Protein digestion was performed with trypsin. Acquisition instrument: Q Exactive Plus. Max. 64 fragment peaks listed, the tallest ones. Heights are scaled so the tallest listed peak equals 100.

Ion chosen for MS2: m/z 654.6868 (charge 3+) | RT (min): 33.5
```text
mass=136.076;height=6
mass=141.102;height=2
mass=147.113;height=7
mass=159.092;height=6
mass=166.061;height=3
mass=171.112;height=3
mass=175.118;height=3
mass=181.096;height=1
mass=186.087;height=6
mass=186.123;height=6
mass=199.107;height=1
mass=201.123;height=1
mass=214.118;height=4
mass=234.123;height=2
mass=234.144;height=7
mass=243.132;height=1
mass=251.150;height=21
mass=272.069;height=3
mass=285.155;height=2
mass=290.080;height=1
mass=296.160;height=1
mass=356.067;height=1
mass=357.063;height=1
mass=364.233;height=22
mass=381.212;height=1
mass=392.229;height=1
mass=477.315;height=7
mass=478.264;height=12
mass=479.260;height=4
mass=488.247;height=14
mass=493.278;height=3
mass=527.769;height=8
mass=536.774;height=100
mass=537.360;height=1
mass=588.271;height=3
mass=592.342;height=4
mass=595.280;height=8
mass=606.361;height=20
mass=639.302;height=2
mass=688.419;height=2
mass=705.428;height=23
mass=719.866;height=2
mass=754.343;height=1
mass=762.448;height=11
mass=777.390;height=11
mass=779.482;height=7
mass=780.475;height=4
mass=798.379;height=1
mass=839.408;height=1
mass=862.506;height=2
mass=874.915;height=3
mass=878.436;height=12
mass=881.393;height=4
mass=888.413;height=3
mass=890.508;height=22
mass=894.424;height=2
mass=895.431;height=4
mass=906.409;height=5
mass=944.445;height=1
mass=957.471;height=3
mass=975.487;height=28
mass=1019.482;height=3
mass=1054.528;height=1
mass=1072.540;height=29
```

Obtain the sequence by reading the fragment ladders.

Charge 3+ and m/z 654.6868 put the neutral mass of the precursor at 1961.039 Da.

From the C-terminus, the y series, with water plus one proton (19.018) as its origin:
y1 147.113: +128.095 = K
y2 234.144: +87.031 = S
y3 381.212: +147.068 = F
y4 478.264: +97.052 = P
y(n) 777.390: +299.126 = a stretch of undetermined residues
y(n) 878.436: +101.046 = T
y(n) 975.487: +97.051 = P
y(n) 1072.540: +97.053 = P
From the last y ion to the intact peptide (MH+): 889.51 = a stretch of undetermined residues

The b-ion series, read from the N-terminus, with a start of 1.007 (one proton):
b2 251.150: +250.143 = a gap, perhaps H + L/I
b3 364.233: +113.083 = L/I
b4 477.315: +113.082 = L/I
b5 606.361: +129.046 = E
b6 705.428: +99.067 = V
b7 762.448: +57.020 = G
b8 890.508: +128.060 = Q

These steps get as far as {250.143}LLEVGQPPT{299.126}PFSK, leaving the gaps open. Each L may be isoleucine.

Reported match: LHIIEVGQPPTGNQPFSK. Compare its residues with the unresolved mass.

250.143 = LH (calculated 250.143)
299.126 = GNQ (calculated 299.123)
Whole peptide: calculated 1961.037 Da, measured 1961.039.

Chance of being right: 0.99
Identified fragments:
147.113,y1
234.144,y2
381.212,y3
478.264,y4
777.390,y7
878.436,y8
975.487,y9
488.247,y9²⁺
1072.540,y10
536.774,y10²⁺
251.150,b2
364.233,b3
477.315,b4
606.361,b5
705.428,b6
762.448,b7
890.508,b8
957.471,y9-H2O
1054.528,y10-H2O
527.769,y10-H2O²⁺
862.506,a8
171.112,int(PT-CO)
181.096,int(PT-H2O)
186.087,int(GQ)
199.107,int(PT)
243.132,int(IE)
285.155,int(VGQ)
296.160,int(PPT)
493.278,int(HIIE)
595.280,int(PPTGNQ)